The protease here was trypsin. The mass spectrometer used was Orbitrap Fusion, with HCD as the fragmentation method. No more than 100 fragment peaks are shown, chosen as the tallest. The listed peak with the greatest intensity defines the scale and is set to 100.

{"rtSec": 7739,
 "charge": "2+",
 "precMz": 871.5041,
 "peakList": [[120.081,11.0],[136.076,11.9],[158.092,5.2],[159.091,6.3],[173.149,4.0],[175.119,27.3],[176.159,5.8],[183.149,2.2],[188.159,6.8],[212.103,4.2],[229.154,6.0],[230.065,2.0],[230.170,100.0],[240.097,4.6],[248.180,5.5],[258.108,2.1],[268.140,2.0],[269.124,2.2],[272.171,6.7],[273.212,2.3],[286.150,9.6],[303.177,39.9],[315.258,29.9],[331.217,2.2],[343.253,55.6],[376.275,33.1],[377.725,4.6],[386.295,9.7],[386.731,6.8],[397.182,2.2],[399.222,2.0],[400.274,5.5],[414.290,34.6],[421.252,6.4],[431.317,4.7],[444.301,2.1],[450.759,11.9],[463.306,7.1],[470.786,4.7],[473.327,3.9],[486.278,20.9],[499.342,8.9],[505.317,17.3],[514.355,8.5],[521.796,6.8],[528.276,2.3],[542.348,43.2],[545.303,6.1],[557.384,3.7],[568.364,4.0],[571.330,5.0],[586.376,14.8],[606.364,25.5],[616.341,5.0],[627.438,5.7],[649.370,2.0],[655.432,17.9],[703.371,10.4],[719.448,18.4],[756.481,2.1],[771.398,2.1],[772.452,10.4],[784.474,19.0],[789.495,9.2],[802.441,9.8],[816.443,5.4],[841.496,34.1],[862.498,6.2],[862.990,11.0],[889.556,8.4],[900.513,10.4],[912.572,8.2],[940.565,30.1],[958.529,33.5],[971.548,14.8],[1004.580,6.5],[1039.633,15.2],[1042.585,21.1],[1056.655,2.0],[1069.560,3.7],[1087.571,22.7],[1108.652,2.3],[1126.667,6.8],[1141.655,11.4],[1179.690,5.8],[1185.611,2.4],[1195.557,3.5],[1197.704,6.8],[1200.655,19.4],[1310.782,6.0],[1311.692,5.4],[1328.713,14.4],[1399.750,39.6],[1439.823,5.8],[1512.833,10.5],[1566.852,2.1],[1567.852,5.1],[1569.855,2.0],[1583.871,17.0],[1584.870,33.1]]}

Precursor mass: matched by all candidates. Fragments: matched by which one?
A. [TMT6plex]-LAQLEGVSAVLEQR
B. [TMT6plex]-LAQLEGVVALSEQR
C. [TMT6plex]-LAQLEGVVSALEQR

C: [TMT6plex]-LAQLEGVVSALEQR. Number of matched b and y ions: 19 for A, 19 for B and 23 for C.

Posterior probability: 0.99
Annotation: y1-NH3 at 158.09, y1 at 175.12, tag ion at 230.17, int. EQ-H2O at 240.10, int. EQ at 258.11, y2-NH3 at 286.15, y2 at 303.18, a1 at 315.26, b1 at 343.25, a2 at 386.30, int. LEGV at 399.22, b2 at 414.29, a3 at 514.36, y4-NH3 at 528.28, b3 at 542.35, y4 at 545.30, y5 at 616.34, a4 at 627.44, b4 at 655.43, y6 at 703.37, a5 at 756.48, b5 at 784.47, y7 at 802.44, b6 at 841.50, parent-H2O(2+) at 862.50, parent-NH3(2+) at 862.99, a7 at 912.57, b7 at 940.57, y9 at 958.53, b8 at 1039.63, y10-H2O at 1069.56, y10 at 1087.57, b9-H2O at 1108.65, b9 at 1126.67, b10-H2O at 1179.69, b10 at 1197.70, y11 at 1200.66, b11 at 1310.78, y12-NH3 at 1311.69, y12 at 1328.71, y13 at 1399.75, b12 at 1439.82